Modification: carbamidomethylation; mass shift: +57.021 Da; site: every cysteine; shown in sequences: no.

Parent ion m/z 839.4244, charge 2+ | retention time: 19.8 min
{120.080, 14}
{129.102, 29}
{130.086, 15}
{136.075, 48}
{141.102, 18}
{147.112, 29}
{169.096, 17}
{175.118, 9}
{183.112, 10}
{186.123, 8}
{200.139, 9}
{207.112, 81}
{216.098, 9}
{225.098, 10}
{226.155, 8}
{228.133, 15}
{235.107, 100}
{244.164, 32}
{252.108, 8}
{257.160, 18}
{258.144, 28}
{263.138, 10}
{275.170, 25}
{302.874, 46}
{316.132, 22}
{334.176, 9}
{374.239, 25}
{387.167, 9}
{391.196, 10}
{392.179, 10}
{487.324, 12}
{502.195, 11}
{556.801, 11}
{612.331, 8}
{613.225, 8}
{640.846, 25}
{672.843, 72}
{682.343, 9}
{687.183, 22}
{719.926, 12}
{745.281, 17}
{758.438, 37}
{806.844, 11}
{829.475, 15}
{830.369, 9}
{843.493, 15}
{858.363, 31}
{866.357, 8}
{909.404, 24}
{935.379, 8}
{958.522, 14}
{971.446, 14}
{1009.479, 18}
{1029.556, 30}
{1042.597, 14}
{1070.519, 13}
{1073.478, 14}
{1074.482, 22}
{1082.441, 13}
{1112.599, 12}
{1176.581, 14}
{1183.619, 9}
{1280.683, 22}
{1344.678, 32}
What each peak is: 235.107 [b2] | 207.112 [a2] | 672.843 [y12++] | 136.075 [immonium Y] | 1344.678 [y12] | 1029.556 [y9] | 129.102 [y1-H2O] | 147.112 [y1] | 258.144 [y2-NH3] | 640.846 [y12-CH4SO++] | 374.239 [y3] | 275.170 [y2] | 1280.683 [y12-CH4SO] | 316.132 [int(PAM(ox))] | 141.102 [int(PA-CO)] | 257.160 [y2-H2O] | 169.096 [int(PA)] | 228.133 [int(NI)] | 130.086 [y1-NH3] | 843.493 [y7] | 1176.581 [y10] | 958.522 [y8] | 1112.599 [y10-CH4SO] | 487.324 [y4] | 502.195 [int(PAM(ox)AD)] | 263.138 [int(YV)] | 334.176 [b3] | 200.139 [int(NI-CO)] | 387.167 [int(PAM(ox)A)]
Possible sequences: {"AYVPAM(ox)ADENIIVQK": 0.98}
Chemical formula: C74H120N18O24S
Calculated monoisotopic mass: 1676.8444 Da
Mass error: -6.0 ppm
From protein: Methylcrotonoyl-CoA carboxylase beta chain, mitochondrial (Mccc2, Q3ULD5)
Residues whose order the peaks leave open: A1-Y2, P4-A5, E9-I11

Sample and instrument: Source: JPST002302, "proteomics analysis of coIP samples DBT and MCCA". Sample: Mus musculus. Conditions of this sample: treatment: anti-MCCA antibody pull-down. Proteins were digested with trypsin. Which instrument and fragmentation? Q Exactive and HCD.